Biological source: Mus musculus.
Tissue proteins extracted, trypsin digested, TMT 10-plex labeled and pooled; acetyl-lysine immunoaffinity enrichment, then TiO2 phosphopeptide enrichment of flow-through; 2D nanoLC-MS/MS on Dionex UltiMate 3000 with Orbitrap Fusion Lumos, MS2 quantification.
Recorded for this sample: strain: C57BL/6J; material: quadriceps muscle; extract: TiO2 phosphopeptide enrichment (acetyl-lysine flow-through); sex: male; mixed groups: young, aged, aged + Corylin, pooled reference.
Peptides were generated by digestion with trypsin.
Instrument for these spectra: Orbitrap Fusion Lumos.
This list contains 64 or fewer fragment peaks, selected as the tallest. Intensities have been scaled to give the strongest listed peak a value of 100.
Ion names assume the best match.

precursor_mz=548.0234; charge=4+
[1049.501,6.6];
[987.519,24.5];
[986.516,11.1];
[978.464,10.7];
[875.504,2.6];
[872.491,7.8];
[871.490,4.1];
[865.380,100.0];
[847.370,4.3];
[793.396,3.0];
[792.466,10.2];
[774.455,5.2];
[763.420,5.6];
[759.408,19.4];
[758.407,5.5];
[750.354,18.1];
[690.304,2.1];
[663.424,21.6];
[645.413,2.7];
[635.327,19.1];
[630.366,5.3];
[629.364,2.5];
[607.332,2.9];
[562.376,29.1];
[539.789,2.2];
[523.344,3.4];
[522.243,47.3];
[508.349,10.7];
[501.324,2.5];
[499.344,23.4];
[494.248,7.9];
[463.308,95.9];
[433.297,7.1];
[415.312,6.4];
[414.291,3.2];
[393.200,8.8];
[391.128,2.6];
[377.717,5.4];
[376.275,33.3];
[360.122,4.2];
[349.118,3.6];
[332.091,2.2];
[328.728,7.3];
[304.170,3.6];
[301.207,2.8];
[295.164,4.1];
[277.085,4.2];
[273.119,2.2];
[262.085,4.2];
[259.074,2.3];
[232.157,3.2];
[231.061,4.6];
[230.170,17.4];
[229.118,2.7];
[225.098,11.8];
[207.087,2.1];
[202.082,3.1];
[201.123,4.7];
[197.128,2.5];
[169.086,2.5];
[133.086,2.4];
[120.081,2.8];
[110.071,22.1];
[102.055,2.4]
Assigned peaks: 376.275 -> y1; 463.308 -> y2; 232.157 -> y2²⁺; 562.376 -> y3; 663.424 -> y4; 792.466 -> y5; 393.200 -> b1; 522.243 -> b2; 635.327 -> b3; 750.354 -> b4; 865.380 -> b5; 978.464 -> b6; 1049.501 -> b7; 645.413 -> y4-H2O; 774.455 -> y5-H2O; 875.504 -> y6-CH4SO; 847.370 -> b5-H2O; 494.248 -> a2; 607.332 -> a3; 201.123 -> internal TV; 202.082 -> internal SN; 229.118 -> internal ID; 231.061 -> internal DD; 259.074 -> internal M[Oxidation]E-H2O; 262.085 -> internal NM[Oxidation]; 273.119 -> internal ASN; 277.085 -> internal M[Oxidation]E; 349.118 -> internal SNM[Oxidation]; 391.128 -> internal NM[Oxidation]E; 102.055 -> imm(E); 230.170 -> whole tag
ID: [TMT6plex]-M[Dioxidation]EIDDLASNM[Oxidation]ETVSK[TMT6plex]
Estimated confidence: highly likely
Modifications: a TMT 6/10/11-plex tag on the N-terminus, dioxidation on M1, oxidation on M10 and a TMT 6/10/11-plex tag on K15; Formula: C84[13C]8H155N19[15N]2O35S2; Precursor error: -0.0 ppm; Matched intensity: 68%; Backbone bonds with an ion: 12 of 14; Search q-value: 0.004; From protein: Myosin-4 (Myh4, Q5SX39); Species: Mus musculus; Precursor neutral mass: 2188.064 Da